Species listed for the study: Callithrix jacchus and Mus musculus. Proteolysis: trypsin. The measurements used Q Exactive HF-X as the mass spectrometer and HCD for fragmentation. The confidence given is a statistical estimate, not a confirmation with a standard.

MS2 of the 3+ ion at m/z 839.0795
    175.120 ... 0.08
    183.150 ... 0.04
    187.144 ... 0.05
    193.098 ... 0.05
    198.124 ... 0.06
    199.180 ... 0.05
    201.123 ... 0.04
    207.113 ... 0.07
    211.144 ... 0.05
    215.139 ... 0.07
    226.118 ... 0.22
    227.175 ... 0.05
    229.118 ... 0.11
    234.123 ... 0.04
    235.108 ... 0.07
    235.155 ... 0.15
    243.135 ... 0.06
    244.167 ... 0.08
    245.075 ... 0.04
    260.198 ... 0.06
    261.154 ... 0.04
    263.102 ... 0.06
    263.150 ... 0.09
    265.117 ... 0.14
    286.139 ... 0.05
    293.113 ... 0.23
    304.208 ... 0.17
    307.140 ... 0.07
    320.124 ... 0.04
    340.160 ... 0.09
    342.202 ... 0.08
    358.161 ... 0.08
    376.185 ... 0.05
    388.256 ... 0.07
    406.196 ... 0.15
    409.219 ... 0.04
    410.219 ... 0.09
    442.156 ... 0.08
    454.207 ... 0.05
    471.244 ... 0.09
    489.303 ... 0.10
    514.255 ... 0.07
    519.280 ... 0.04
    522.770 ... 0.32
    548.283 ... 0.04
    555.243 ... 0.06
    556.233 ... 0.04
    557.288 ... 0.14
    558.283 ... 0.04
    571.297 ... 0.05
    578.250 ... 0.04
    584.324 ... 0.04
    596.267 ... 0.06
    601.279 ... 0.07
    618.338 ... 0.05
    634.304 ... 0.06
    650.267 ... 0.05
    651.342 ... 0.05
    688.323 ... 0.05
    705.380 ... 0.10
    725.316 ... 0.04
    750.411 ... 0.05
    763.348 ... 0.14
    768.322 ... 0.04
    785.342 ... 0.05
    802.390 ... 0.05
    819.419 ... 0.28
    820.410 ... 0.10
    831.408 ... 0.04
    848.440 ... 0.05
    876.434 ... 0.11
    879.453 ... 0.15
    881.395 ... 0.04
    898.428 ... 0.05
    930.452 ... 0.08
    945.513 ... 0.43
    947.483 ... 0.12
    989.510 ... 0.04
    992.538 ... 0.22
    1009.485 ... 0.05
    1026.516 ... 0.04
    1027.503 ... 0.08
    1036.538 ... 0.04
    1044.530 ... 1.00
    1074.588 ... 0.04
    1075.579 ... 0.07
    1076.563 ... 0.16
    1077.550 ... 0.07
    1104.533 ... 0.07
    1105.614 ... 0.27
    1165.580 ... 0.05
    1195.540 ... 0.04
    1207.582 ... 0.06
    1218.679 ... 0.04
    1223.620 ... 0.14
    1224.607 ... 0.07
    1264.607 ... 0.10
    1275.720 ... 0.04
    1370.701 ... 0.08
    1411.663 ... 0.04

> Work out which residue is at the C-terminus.
Residue: lysine (K).

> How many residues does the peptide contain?
Length: 22 residues.

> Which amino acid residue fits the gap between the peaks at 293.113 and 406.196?
The gap is 113.083, which matches leucine or isoleucine (L/I), residue mass 113.084.

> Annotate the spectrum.
260.198 -> y2 +LK | 388.256 -> y4 +GA | 489.303 -> y5 +T | 618.338 -> y6 +E | 705.380 -> y7 +S | 819.419 -> y8 +N | 410.219 -> y8(2+) | 947.483 -> y9 +Q | 1044.530 -> y10 +P | 522.770 -> y10(2+) | 1207.582 -> y11 +Y | 1264.607 -> y12 +G | 1411.663 -> y13 +F | 820.410 -> y15(2+) +LD | 293.113 -> b2 +YE | 406.196 -> b3 +L | 519.280 -> b4 +L | 634.304 -> b5 +D | 763.348 -> b6 +E | 876.434 -> b7 +I | 989.510 -> b8 +L | 1104.533 -> b9 +D | 802.390 -> y8-17 | 930.452 -> y9-17 | 1026.516 -> y10-18 | 1027.503 -> y10-17 | 514.255 -> y10-17(2+) | 265.117 -> a2 | 848.440 -> a7 | 198.124 -> internal PQ-28 | 199.180 -> internal LL-28 | 201.123 -> internal LD-28 | 215.139 -> internal EL-28 | 226.118 -> internal PQ | 227.175 -> internal LL | 229.118 -> internal LD | 235.108 -> internal DF-28 | 243.135 -> internal EL | 245.075 -> internal DE | 263.102 -> internal DF | 320.124 -> internal DFG | 340.160 -> internal PQN | 342.202 -> internal LLD | 358.161 -> internal LDE | 376.185 -> internal LDF | 471.244 -> internal ELLD | 556.233 -> internal PQNSE

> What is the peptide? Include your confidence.
YELLDEILDFGYPQNSETGALK
Match probability: 99%

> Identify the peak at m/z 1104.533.
m/z 1104.533 is assigned as b9, that is, the first 9 residues (YELLDEILD), charge 1+.

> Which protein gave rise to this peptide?
AP-2 complex subunit mu (Ap2m1, P84091, Mus musculus), residues 109 to 130.

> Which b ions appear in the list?
b2, b3, b4, b5, b6, b7, b8 and b9.